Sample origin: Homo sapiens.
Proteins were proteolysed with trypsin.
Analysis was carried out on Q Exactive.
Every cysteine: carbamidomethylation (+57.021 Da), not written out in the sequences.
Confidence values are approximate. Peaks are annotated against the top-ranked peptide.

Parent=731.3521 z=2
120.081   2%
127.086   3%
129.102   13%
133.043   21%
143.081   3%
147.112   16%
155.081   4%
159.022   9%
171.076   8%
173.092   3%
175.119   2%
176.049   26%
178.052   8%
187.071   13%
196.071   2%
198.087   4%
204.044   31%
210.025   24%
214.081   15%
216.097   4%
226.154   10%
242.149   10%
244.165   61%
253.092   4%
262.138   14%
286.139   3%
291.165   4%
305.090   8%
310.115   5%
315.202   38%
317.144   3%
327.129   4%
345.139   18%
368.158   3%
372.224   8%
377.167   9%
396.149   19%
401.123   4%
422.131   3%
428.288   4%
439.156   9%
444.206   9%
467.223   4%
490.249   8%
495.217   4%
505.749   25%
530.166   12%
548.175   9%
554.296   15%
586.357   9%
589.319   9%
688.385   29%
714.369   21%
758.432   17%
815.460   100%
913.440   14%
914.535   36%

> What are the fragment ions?
* 147.112 = y1
* 244.165 = y2
* 315.202 = y3
* 428.288 = y4
* 586.357 = y6
* 758.432 = y8
* 815.460 = y9
* 914.535 = y10
* 204.044 = b1
* 305.090 = b2
* 548.175 = b5
* 129.102 = y1-H2O
* 226.154 = y2-H2O
* 401.123 = b4-H2O
* 530.166 = b5-H2O
* 176.049 = a1
* 155.081 = int. AT-H2O
* 173.092 = int. AT
* 187.071 = int. GE
* 198.087 = int. TGG-H2O
* 216.097 = int. TGG
* 286.139 = int. GEV
* 317.144 = int. GATS
* 345.139 = int. TGGE
* 133.043 = Imm-C(cam)

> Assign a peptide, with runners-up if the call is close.
(+43.01)-CTGGEVGATSALAPK - 0.90